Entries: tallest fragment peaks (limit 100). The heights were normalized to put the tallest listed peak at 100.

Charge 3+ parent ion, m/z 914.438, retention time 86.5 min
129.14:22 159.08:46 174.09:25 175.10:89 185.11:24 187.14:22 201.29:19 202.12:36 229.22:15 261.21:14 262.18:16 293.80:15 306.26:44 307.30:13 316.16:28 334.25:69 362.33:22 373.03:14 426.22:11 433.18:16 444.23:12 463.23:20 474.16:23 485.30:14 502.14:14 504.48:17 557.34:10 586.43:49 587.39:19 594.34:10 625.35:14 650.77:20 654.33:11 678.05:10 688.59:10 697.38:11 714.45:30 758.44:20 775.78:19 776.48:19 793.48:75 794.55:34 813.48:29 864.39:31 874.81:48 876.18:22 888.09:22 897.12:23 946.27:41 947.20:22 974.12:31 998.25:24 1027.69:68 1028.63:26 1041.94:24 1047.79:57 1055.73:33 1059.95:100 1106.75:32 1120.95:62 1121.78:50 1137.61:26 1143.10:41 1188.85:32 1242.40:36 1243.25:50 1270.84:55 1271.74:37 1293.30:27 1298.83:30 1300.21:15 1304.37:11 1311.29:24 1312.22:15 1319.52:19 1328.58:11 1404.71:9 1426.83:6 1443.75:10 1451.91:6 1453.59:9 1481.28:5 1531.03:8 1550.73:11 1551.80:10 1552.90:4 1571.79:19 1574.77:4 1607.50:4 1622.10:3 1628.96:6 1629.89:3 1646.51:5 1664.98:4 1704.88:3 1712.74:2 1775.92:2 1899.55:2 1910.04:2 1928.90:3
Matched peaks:
mz,ion
262.18,y2 +DK
625.35,y5 +SYI
793.48,y7 +PA
864.39,y8 +A
1550.73,y14
775.78,y14^2
946.27,y17^2 +VQI
1027.69,y18^2 +Y
1120.95,y19^2 +W
1242.40,y21^2 +GW
1270.84,y22^2 +G
202.12,b2 +NS
316.16,b4 +GG
502.14,b5 +W
426.22,b7^2 +WY
129.14,y1-H2O
185.11,b2-NH3
485.30,b5-NH3
174.09,a2
474.16,a5
159.08,W immonium
794.55,y7 isotope
1551.80,y14 isotope
Peptide call: NSGGWWYVQIGEKEGWAPASYIDK
Assignment confidence: 90%
Elemental formula: C128H177N31O37; Calculated mass: 2740.2922 Da; Matched intensity: 31%; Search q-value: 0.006; Order taken from the database: N1-S2, V8-I10, G11-W16, P18-A19, S20-I22, D23-K24

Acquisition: Organism(s): Homo sapiens. Experimental condition: strain: MDA-MB-231; material: cell lysate; treatment: plated on fibrillar type I collagen; time: 90 min on collagen; extract: anti-GFP immunoprecipitation (GFP-Trap), on-bead digest. Digestion protease: trypsin. Fragmentation was carried out by HCD, with Orbitrap Fusion as the instrument. Fragments were measured at unit resolution, so match them within 0.5 m/z.